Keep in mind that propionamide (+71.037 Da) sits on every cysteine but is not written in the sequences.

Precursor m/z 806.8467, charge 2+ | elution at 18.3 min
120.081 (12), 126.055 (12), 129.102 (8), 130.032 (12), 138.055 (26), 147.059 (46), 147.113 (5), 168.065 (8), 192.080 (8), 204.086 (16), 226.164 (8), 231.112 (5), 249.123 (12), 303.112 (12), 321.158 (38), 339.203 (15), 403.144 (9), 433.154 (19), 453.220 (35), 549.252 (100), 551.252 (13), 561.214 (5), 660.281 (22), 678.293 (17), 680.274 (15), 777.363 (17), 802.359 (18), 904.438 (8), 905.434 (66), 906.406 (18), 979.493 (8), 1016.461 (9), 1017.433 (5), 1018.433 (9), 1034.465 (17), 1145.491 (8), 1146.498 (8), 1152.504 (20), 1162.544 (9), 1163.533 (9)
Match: EFCQQEVEPMCK (confidence 0.99)
Precursor mass error: +3.5 ppm | Backbone bonds with an ion: 7 of 11 | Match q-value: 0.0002 | Protein: Ubiquitin thioesterase OTUB1 (OTUB1, Q96FW1) | Residues: 202-213 | Species: Homo sapiens | Order not shown by the fragments: E1-Q4, P9-M10
Fragment assignments:
ion	m/z
y1	147.113
y2	321.158
y4	549.252
y5	678.293
y6	777.363
y7	906.406
y8	1034.465
y1-H2O	129.102
y5-H2O	660.281
y8-H2O	1016.461
y8-NH3	1017.433
y9-NH3	1145.491
b3-H2O	433.154
b4-H2O	561.214
a2	249.123
internal CQ	303.112
internal PMC	403.144
F immonium	120.081
y9-NH3 13C	1146.498

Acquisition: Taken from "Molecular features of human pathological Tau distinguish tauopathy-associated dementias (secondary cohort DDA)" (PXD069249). The sample comes from Homo sapiens. Sample details: material: brain tissue, Brodmann area 39; extract: sarkosyl-insoluble fraction; clinical group: progressive supranuclear palsy. For digestion, trypsin was used. Run on Q Exactive HF, fragmented with HCD.